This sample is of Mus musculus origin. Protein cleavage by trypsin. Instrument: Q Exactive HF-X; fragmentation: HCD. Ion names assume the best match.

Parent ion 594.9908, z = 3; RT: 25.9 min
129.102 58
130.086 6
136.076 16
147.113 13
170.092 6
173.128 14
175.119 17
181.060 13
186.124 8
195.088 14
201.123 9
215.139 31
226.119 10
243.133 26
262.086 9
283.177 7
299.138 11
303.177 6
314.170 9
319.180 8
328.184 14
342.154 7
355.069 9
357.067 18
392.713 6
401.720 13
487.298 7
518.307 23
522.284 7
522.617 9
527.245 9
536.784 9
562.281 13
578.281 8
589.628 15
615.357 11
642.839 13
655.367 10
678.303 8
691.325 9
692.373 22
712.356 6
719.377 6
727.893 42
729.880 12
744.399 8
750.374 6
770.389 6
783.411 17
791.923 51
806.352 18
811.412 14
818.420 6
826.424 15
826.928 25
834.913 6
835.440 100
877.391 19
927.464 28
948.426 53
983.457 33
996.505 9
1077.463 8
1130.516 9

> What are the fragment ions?
y1: 175.119
y4: 487.298
y5: 615.357
y6: 744.399
y10²⁺: 642.839
y11²⁺: 692.373
y12²⁺: 727.893
y13²⁺: 791.923
y14²⁺: 835.440
b2: 201.123
y12-NH3²⁺: 719.377
y13-NH3²⁺: 783.411
y14-NH3²⁺: 826.928
a2: 173.128

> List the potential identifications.
ISQAVRQQQEQQLAR (confidence 99%)

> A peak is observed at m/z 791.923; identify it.
m/z 791.923 is assigned as y13²⁺, that is, the last 13 residues (QAVRQQQEQQLAR), charge 2+.